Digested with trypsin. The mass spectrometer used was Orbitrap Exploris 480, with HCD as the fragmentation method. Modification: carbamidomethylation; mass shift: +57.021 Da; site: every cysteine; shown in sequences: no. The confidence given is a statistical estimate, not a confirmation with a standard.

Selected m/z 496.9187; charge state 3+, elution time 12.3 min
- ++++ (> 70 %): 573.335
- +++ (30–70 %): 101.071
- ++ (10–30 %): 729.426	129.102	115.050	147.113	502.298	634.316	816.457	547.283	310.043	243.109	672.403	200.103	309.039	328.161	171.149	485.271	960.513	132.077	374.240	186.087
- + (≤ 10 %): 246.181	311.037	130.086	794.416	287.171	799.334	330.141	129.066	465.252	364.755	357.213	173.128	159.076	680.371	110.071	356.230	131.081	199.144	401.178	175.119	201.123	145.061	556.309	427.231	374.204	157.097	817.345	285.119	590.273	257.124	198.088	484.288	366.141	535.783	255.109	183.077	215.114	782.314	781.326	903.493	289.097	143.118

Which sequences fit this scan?
GGQSAQGSSGVAQQVK
Reliability: high, 99%

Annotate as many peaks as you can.
* 147.113 = y1+
* 246.181 = y2+
* 374.240 = y3+
* 502.298 = y4+
* 573.335 = y5+
* 287.171 = y5++
* 672.403 = y6+
* 729.426 = y7+
* 816.457 = y8+
* 903.493 = y9+
* 960.513 = y10+
* 115.050 = b2+
* 243.109 = b3+
* 330.141 = b4+
* 401.178 = b5+
* 817.345 = b10+
* 129.102 = y1-H2O+
* 130.086 = y1-NH3+
* 356.230 = y3-H2O+
* 357.213 = y3-NH3+
* 484.288 = y4-H2O+
* 485.271 = y4-NH3+
* 556.309 = y5-NH3+
* 535.783 = y11-H2O++
* 799.334 = b10-H2O+
* 215.114 = a3+
* 131.081 = internal SA-CO
* 145.061 = internal GS
* 157.097 = internal GV
* 159.076 = internal SA
* 186.087 = internal GQ
* 200.103 = internal AQ
* 257.124 = internal QQ
* 328.161 = internal AQQ
* 427.231 = internal VAQQ
* 101.071 = imm Q

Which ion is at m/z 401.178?
The annotation at m/z 401.178 is b5+, which stands for the first 5 residues (GGQSA), charge 1+.